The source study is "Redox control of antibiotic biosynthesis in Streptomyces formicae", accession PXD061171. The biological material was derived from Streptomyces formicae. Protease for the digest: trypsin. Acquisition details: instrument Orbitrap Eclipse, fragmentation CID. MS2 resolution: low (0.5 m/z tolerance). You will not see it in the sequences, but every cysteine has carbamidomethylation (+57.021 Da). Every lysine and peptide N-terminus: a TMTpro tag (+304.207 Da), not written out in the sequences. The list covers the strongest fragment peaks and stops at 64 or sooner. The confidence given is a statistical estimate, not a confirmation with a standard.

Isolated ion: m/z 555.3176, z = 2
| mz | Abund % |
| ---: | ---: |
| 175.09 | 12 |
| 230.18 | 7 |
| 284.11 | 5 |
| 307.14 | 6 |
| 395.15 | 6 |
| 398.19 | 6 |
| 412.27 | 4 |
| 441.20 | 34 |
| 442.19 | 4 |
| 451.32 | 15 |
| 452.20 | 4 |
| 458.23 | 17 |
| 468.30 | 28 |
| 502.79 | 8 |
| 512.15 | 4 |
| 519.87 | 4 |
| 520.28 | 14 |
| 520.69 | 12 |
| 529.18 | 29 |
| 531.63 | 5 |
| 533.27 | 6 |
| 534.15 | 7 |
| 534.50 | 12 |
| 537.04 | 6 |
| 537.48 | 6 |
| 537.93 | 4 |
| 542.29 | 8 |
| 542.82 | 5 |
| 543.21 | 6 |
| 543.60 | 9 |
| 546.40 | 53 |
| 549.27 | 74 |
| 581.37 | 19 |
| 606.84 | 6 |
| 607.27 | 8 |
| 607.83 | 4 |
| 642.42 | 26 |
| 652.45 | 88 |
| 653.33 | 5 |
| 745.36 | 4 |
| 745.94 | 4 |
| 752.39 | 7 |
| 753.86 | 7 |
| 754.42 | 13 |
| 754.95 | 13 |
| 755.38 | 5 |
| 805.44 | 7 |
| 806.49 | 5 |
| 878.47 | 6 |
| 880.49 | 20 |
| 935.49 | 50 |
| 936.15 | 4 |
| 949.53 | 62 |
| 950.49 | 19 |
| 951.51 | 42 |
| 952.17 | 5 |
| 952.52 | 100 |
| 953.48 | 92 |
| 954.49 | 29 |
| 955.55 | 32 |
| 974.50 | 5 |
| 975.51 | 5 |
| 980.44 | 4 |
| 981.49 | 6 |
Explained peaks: 175.09 y1 | 441.20 y4-NH3 | 442.19 y4-NH3 iso1 | 458.23 y4 | 468.30 b1 | 529.18 y5 | 546.40 prec-H2O 2+ | 581.37 b2 | 642.42 y6 | 652.45 b3 | 653.33 b3 iso1 | 806.49 b5 | 935.49 b6
Putative peptide: YLAPGER
Assignment confidence: confident
Close rivals: n/a
Share of listed intensity explained: 33% | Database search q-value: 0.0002 | Protein match: Siderophore synthetase component, ligase (KY5_5929, A0A291QHF0) | Organism: Streptomyces formicae | Measured neutral mass: 1108.621 Da